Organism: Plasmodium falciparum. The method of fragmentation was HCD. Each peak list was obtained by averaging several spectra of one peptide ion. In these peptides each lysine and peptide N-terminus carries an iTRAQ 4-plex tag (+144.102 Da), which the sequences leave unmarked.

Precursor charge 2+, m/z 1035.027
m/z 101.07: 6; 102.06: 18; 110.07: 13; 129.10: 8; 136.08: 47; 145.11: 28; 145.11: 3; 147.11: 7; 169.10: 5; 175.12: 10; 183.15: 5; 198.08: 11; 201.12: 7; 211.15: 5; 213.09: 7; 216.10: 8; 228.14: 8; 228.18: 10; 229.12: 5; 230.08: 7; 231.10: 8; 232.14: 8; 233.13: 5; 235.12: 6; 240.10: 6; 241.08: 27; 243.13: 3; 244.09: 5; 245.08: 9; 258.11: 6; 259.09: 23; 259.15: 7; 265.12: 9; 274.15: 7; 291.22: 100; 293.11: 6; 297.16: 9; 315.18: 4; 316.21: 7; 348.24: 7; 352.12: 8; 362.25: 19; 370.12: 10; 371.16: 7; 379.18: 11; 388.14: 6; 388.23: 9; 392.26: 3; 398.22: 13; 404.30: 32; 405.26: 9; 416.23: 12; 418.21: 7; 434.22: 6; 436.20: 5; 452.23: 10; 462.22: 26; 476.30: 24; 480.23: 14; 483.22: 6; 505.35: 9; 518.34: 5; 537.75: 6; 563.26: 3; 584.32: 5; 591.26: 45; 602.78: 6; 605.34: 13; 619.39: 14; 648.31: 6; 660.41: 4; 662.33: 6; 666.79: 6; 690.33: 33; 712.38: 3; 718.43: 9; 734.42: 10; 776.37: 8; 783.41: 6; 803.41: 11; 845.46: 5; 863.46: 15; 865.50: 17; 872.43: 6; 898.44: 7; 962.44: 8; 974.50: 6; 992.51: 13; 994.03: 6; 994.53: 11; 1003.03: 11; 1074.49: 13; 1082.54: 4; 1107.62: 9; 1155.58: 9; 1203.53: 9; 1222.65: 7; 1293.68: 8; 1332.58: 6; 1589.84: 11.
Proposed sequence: SM(+15.99)TPAQADLEFLENAK
Est. probability: 99%
Calculated mass: 2068.0390 Da; Bond coverage: 14 of 15; Order not shown by the fragments: P4-A5
Assignments:
* 291.22 = y1
* 145.11 = intact tag
* 462.22 = b3-H2O
* 476.30 = y3
* 362.25 = y2
* 102.06 = imm E
* 865.50 = y6
* 480.23 = b3
* 605.34 = y4
* 416.23 = b3-CH4SO
* 1003.03 = p-CH4SO++
* 379.18 = b2
* 1589.84 = y13
* 994.53 = y7
* 452.23 = a3
* 718.43 = y5
* 297.16 = internal PAQ
* 1107.62 = y8
* 232.14 = b1
* 962.44 = b8
* 1293.68 = y10
* 776.37 = b6
* 898.44 = b8-CH4SO
* 1222.65 = y9
* 783.41 = b7-CH4SO
* 101.07 = imm Q
* 648.31 = b5
* 483.22 = internal PAQAD
* 584.32 = b5-CH4SO
* 315.18 = b2-CH4SO
* 712.38 = b6-CH4SO